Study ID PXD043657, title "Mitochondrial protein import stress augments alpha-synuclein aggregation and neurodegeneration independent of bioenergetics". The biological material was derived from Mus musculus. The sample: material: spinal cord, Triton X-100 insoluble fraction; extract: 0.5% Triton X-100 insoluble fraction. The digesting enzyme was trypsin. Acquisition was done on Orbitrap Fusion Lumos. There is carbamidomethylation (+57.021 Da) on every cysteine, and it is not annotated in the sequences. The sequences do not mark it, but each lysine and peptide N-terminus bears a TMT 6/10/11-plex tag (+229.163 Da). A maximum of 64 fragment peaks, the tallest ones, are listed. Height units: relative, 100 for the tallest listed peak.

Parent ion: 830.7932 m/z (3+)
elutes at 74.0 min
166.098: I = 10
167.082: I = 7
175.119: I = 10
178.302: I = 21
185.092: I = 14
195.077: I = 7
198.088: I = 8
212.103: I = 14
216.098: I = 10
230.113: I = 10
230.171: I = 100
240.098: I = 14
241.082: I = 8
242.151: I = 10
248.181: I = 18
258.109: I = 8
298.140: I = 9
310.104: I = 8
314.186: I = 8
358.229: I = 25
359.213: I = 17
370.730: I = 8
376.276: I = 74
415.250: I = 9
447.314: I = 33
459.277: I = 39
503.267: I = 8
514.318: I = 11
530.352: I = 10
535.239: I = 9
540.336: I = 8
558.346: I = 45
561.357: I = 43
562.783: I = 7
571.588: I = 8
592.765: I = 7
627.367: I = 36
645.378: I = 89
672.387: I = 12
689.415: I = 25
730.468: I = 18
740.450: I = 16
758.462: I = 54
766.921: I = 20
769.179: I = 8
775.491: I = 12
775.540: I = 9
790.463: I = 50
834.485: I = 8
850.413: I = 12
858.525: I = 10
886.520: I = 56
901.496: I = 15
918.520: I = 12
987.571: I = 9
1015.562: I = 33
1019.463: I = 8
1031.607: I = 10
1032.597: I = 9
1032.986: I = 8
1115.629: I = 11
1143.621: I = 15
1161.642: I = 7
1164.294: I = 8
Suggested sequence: QTVSLQEQNTTLQTQNAK (prob. 0.99)
Modifications: only the fixed ones; Molecular formula: C99[13C]8H182N28[15N]2O37; Calculated mass: 2489.3491 Da; Precursor mass error: +3.5 ppm; Share of listed intensity explained: 75%; Measured neutral mass: 2489.358 Da
Fragment annotation: {"tag ion": 230.17, "b(4)": 645.38, "y(1)": 376.28, "b(6)": 886.52, "b(5)": 758.46, "y(5)": 790.46, "b(3)": 558.35, "y(3)": 561.36, "b(2)": 459.28, "b(4)-H2O": 627.37, "y(2)": 447.31, "b(7)": 1015.56, "b(1)": 358.23, "y(4)": 689.42, "a(5)": 730.47, "b(5)-H2O": 740.45, "y(6)-NH3": 901.50, "b(8)": 1143.62, "QT-H2O internal": 212.10, "QE-H2O internal": 240.10, "y(4)-NH3": 672.39, "y(6)": 918.52, "y(8)-NH3": 1115.63, "NT internal": 216.10, "a(3)": 530.35, "LQ internal": 242.15, "a(6)": 858.53, "y(7)": 1031.61, "QT internal": 230.11, "a(7)": 987.57, "b(3)-H2O": 540.34, "NT-H2O internal": 198.09, "QE internal": 258.11}